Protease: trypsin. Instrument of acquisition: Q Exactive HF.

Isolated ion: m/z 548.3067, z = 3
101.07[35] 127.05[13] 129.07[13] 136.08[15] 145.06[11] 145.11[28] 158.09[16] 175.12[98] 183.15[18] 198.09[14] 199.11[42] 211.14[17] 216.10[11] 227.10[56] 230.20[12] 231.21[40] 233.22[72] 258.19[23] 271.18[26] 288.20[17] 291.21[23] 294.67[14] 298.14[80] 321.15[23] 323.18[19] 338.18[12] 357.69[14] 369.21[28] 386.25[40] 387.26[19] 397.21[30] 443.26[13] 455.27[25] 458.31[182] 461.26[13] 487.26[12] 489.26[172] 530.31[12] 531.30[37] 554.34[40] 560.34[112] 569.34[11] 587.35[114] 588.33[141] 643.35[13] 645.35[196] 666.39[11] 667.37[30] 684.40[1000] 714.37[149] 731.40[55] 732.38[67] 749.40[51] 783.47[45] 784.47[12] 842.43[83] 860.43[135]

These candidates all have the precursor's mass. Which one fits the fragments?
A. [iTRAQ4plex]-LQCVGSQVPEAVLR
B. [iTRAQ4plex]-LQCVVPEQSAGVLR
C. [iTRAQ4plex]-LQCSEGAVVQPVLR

Option A: [iTRAQ4plex]-LQCVGSQVPEAVLR. The counts of b and y ions that match are 13 for A, 7 for B and 6 for C.

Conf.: 99%
Peak labels: {"101.07": "immonium Q", "127.05": "internal GS-H2O", "145.06": "internal GS", "145.11": "whole tag", "158.09": "y_1-NH3", "175.12": "y_1", "198.09": "internal SQ-H2O", "199.11": "internal PE-CO", "216.10": "internal SQ", "227.10": "internal PE", "230.20": "a_1", "258.19": "b_1", "271.18": "y_2-NH3", "288.20": "y_2", "298.14": "internal PEA", "386.25": "b_2", "397.21": "internal VPEA", "458.31": "y_4", "461.26": "a_3", "489.26": "b_3", "569.34": "y_5-H2O", "587.35": "y_5", "588.33": "b_4", "645.35": "b_5", "666.39": "y_6-H2O", "667.37": "y_6-NH3", "684.40": "y_6", "714.37": "b_6-H2O", "732.38": "b_6", "783.47": "y_7", "842.43": "b_7-H2O", "860.43": "b_7"}